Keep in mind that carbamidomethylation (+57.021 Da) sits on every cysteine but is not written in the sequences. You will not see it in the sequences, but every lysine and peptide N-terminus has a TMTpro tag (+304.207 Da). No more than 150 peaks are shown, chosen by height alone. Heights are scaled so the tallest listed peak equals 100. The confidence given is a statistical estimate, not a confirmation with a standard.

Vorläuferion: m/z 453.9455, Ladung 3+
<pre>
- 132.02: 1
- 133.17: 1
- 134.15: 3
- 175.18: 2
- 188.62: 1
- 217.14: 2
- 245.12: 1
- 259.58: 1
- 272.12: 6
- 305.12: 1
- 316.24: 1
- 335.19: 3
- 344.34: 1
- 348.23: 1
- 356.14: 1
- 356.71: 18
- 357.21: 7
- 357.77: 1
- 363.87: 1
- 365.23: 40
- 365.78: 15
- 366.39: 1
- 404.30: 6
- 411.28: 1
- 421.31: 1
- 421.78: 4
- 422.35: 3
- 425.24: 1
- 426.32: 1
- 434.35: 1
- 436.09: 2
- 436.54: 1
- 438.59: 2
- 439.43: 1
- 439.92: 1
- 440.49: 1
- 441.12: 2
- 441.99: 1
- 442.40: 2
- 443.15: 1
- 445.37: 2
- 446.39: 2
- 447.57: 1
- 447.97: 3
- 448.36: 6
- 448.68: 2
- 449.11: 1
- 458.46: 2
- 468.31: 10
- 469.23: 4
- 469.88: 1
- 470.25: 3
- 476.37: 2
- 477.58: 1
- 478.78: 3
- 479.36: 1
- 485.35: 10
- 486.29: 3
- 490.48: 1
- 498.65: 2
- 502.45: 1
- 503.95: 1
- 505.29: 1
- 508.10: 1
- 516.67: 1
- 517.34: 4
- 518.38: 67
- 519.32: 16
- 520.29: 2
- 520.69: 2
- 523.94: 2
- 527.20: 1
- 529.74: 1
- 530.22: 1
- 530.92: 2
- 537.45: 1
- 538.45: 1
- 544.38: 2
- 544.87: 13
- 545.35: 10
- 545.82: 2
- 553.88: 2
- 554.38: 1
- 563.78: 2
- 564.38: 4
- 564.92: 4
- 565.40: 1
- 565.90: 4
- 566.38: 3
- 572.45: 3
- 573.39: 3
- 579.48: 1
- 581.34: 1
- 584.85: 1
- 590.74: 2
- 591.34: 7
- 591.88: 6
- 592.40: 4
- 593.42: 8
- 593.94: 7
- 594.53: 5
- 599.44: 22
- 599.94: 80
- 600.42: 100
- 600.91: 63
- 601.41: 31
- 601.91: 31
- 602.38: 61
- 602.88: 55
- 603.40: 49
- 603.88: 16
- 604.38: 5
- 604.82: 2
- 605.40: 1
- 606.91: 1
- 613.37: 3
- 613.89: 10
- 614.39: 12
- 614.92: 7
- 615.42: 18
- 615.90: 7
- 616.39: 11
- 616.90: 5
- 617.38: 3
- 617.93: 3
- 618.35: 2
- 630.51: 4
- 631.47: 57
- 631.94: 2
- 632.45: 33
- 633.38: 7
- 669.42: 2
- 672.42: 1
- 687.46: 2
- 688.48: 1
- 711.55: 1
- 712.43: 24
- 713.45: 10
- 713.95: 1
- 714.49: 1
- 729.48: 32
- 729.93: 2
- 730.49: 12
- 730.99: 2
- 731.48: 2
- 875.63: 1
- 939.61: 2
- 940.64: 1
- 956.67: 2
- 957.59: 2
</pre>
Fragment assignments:
* 175.18 = y1
* 272.12 = y2
* 365.23 = y6++ or b4++
* 404.30 = b1
* 421.78 = y7++
* 468.31 = y4-NH3
* 469.23 = y4-NH3 isotope
* 478.78 = y8++
* 485.35 = y4
* 486.29 = y4 isotope
* 518.38 = b2
* 519.32 = b2 isotope
* 544.87 = b7++
* 593.42 = b8++
* 614.39 = b3-NH3
* 615.42 = y5-NH3
* 631.47 = b3
* 712.43 = y6-NH3
* 713.45 = y6-NH3 isotope
* 729.48 = y6
Proposed peptides:
- VNLPFGRPR [99%]
PTMs: only the fixed ones; Elemental formula: C56[13C]7H103N17[15N]2O14; Share of listed intensity explained: 29%; Cleavages seen: 6 of 8; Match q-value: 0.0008; Residues the ladder does not order: P4-F5, G6-R7

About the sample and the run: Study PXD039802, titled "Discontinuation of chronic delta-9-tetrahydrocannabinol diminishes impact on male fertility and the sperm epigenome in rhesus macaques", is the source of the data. The material is from Macaca mulatta. Sample details: run type: fraction series; material: seminal fluid; mixed conditions: pre-THC, moderate THC, heavy THC and post-discontinuation samples plus pooled reference. Proteolysis was carried out with trypsin. Measured on Orbitrap Fusion. Fragment m/z values are accurate only to about 0.5.